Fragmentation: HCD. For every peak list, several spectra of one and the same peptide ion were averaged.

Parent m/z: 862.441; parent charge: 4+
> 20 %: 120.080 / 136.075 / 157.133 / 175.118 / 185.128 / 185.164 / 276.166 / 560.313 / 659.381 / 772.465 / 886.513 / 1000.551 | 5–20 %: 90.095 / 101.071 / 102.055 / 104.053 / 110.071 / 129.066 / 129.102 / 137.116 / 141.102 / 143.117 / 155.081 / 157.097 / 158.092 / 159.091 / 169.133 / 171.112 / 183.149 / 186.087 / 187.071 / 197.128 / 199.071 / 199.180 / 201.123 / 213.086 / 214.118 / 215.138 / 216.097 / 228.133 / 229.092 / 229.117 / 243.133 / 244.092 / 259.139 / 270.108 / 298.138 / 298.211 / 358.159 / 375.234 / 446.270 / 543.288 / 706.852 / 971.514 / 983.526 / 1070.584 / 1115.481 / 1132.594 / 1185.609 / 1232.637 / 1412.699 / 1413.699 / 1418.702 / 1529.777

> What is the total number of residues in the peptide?
Residue count: 33.

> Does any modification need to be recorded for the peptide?
Modifications to report: none.

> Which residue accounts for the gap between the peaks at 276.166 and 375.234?
The match is valine (V): gap 99.068, residue mass 99.068.

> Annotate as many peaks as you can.
175.118 (y1) | 276.166 (y2) | 375.234 (y3) | 446.270 (y4) | 560.313 (y5) | 659.381 (y6) | 772.465 (y7) | 886.513 (y8) | 1000.551 (y9) | 1232.637 (y11) | 1418.702 (y13) | 185.128 (b2) | 298.211 (b3) | 971.514 (b9) | 1070.584 (b10) | 1185.609 (b11) | 1529.777 (b15) | 158.092 (y1-17) | 259.139 (y2-17) | 543.288 (y5-17) | 983.526 (y9-17) | 1412.699 (b14-18) | 706.852 (b14-18(2+)) | 157.133 (a2) | 101.071 (int AG-28) | 129.066 (int AG) | 143.117 (int AV-28) | 171.112 (int AV) | 186.087 (int NA) | 187.071 (int GE) | 201.123 (int VT) | 214.118 (int VN) | 215.138 (int IE-28) | 216.097 (int SAG) | 228.133 (int NI) | 229.092 (int NN) | 229.117 (int VE) | 243.133 (int IE) | 358.159 (int IED) | 102.055 (immonium E) | 104.053 (immonium M) | 1413.699 (b14-18 M+1)

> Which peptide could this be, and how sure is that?
ALIEDSVSRVDTGSVLVESAGETMNNIVNAVTR (99%)

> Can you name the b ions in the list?
b2, b3, b9, b10, b11 and b15.